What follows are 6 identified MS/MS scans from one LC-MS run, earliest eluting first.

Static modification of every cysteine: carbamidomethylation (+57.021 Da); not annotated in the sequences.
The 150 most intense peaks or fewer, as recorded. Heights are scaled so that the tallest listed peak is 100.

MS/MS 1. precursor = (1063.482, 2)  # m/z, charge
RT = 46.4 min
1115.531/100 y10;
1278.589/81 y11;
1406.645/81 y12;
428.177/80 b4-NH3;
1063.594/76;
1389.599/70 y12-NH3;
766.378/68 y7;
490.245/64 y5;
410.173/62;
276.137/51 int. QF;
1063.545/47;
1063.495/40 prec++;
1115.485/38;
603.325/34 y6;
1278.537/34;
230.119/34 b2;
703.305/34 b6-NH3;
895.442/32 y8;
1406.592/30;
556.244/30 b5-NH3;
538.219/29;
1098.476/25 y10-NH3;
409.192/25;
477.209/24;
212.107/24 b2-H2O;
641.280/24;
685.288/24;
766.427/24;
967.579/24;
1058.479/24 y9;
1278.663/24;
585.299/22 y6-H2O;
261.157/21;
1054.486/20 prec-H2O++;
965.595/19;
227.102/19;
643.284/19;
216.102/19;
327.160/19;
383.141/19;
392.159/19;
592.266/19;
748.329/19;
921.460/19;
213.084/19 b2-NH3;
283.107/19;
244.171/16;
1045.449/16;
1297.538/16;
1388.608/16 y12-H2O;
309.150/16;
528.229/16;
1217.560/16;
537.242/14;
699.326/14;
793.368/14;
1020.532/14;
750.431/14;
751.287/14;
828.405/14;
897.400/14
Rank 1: QTNTQFQYGYEYLGNSGR
Confidence: good
Alternative assignments: none
Chemical formula: C93H132N26O32
Calculated mass: 2124.9501 Da
Neutral mass: 2124.949 Da

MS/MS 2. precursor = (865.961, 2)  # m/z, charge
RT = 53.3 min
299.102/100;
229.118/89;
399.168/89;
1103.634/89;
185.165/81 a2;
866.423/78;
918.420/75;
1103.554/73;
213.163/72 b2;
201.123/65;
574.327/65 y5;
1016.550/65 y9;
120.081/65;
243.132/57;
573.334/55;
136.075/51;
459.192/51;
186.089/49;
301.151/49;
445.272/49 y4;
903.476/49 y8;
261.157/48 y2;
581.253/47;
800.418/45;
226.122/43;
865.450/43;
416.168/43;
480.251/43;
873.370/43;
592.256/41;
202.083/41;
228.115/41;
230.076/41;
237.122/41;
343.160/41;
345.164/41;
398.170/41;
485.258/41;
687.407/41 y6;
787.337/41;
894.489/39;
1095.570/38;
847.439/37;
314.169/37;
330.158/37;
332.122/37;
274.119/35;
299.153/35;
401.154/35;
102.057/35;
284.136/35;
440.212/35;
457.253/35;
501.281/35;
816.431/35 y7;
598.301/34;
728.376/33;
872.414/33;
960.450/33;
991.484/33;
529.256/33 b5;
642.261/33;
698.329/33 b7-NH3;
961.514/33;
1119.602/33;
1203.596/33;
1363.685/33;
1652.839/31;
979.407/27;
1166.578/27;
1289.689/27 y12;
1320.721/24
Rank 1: VIDNSVSLSELELANK
Confidence: firm
Alternative assignments: none
Chemical formula: C74H127N19O28
Calculated mass: 1729.9098 Da
Neutral mass: 1729.907 Da

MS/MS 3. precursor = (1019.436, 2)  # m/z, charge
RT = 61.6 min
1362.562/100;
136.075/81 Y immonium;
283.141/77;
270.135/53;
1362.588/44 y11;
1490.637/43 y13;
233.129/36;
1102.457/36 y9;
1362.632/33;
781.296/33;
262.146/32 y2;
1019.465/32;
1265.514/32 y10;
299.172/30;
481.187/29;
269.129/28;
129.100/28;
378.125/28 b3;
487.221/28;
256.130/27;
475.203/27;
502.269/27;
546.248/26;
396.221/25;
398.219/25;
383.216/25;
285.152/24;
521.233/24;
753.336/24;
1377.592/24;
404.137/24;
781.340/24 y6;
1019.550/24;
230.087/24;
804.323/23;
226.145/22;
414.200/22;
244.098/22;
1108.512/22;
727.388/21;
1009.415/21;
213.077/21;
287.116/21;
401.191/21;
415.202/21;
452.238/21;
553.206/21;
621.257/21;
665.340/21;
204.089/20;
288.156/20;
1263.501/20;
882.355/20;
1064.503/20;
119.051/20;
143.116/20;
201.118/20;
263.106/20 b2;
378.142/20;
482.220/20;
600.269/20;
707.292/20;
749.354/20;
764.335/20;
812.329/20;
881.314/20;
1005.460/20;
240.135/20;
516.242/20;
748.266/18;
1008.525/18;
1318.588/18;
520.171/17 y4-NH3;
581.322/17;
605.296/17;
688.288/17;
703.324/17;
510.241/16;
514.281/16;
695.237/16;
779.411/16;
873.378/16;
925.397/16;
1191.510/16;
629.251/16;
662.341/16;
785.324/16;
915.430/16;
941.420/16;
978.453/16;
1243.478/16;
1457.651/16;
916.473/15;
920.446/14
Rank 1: DFDLGGAPYGYTPFCDSR
Confidence: good
Alternative assignments: none
Chemical formula: C91H124N22O30S
Calculated mass: 2036.8574 Da
Neutral mass: 2036.857 Da

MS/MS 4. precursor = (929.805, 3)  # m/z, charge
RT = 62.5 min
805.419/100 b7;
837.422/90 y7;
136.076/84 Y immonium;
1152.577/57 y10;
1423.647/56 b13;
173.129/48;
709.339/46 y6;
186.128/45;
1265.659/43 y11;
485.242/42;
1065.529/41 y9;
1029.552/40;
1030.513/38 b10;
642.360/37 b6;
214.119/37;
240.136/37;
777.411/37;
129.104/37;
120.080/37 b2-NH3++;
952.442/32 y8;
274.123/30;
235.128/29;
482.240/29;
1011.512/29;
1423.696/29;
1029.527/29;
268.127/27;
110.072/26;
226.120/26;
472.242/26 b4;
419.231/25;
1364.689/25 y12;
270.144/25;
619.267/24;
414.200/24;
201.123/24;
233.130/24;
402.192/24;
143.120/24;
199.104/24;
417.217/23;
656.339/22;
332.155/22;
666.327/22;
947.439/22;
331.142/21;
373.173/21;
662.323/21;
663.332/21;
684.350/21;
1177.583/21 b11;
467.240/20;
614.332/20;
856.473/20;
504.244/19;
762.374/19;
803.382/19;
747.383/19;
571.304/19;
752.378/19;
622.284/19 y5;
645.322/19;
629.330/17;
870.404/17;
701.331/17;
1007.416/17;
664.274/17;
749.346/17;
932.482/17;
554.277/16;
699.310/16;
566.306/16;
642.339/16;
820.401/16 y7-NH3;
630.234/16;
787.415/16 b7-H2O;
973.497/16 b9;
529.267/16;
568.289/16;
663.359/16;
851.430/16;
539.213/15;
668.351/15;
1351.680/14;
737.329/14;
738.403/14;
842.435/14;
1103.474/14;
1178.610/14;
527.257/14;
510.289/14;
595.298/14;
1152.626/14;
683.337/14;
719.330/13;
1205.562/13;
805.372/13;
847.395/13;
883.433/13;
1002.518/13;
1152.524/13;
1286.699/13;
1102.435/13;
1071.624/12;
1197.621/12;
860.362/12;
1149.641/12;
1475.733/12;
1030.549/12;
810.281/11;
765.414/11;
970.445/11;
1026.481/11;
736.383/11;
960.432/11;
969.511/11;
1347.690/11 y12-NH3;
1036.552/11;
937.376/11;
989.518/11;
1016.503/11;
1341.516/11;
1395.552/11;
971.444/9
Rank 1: VRTDVAYPAGFMDVISIDKSGENFR
Confidence: firm
Alternative assignments: none
Chemical formula: C123H191N33O39S
Calculated mass: 2786.3698 Da
Neutral mass: 2786.393 Da

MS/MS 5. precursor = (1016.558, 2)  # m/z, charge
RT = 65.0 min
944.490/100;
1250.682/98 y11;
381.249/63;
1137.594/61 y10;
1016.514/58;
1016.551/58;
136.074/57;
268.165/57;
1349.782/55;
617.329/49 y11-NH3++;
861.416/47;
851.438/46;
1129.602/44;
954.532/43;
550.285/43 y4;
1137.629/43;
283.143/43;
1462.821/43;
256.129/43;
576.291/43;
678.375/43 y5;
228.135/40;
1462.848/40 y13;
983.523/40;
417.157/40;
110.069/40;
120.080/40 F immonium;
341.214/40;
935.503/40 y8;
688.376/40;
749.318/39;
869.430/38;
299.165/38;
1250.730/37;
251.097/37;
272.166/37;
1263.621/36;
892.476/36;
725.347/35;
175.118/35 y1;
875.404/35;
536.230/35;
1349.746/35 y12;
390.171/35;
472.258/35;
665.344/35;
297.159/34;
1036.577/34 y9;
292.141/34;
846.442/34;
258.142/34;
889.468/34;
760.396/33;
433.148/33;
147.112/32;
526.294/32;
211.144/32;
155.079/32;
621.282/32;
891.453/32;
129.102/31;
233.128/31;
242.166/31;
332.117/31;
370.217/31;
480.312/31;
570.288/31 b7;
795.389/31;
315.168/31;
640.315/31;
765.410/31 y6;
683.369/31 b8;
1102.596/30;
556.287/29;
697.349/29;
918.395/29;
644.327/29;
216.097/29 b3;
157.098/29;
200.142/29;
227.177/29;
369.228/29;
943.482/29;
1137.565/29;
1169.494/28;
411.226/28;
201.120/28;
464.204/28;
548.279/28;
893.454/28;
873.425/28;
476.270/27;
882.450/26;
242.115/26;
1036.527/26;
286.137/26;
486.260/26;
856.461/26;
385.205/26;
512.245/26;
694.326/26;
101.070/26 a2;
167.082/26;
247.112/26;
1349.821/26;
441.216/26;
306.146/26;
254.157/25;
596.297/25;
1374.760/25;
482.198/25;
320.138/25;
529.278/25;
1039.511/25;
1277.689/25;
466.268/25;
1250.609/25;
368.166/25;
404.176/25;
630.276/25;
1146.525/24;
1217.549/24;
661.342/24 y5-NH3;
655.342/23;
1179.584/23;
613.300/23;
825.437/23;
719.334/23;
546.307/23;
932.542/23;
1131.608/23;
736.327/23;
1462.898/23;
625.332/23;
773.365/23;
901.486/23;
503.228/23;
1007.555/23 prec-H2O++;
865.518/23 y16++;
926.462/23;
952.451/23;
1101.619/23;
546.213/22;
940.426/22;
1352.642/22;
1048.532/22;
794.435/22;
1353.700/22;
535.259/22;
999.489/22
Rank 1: GASSPGILVLTTGLSKPFMR
Confidence: firm
Alternative assignments: none
Chemical formula: C91H154N24O26S
Calculated mass: 2031.1187 Da
Neutral mass: 2031.101 Da

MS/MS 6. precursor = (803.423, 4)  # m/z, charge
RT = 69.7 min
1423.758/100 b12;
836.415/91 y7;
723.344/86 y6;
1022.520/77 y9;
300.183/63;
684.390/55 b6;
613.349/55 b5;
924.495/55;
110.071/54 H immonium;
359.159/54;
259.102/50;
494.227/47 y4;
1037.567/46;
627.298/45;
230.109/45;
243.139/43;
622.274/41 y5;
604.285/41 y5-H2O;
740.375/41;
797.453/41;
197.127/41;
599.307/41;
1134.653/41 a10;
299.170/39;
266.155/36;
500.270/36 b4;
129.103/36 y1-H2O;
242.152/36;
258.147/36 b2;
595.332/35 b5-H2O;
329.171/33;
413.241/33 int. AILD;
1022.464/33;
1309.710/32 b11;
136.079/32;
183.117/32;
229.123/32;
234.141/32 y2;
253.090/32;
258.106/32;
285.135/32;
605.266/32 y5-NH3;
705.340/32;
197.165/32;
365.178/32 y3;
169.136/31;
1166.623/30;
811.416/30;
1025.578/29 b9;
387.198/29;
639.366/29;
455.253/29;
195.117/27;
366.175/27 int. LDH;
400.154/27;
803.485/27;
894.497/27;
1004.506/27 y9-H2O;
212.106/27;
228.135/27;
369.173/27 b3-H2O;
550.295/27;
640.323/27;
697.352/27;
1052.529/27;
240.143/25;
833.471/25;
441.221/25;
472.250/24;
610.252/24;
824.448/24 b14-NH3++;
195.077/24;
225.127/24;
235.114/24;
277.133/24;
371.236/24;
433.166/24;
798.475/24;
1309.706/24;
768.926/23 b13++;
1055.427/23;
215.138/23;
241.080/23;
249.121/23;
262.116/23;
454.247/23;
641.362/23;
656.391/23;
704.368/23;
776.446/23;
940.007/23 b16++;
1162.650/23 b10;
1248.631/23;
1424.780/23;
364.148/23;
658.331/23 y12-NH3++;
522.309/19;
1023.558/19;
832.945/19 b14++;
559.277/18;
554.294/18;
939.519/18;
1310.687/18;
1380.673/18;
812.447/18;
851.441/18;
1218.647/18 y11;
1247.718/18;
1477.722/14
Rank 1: KEELIAILDHFNIQVDNPVSVLTQEMSK
Confidence: firm
Alternative assignments: none
Chemical formula: C142H232N36O46S
Calculated mass: 3209.6642 Da
Neutral mass: 3209.663 Da

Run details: The biological material was derived from Mus musculus. Recorded for this sample: material: testis; genotype: PRSS37-EGFP knock-in heterozygous; extract: anti-GFP immunoprecipitation. Digestion: trypsin. Tandem mass spectra were obtained on TripleTOF 5600.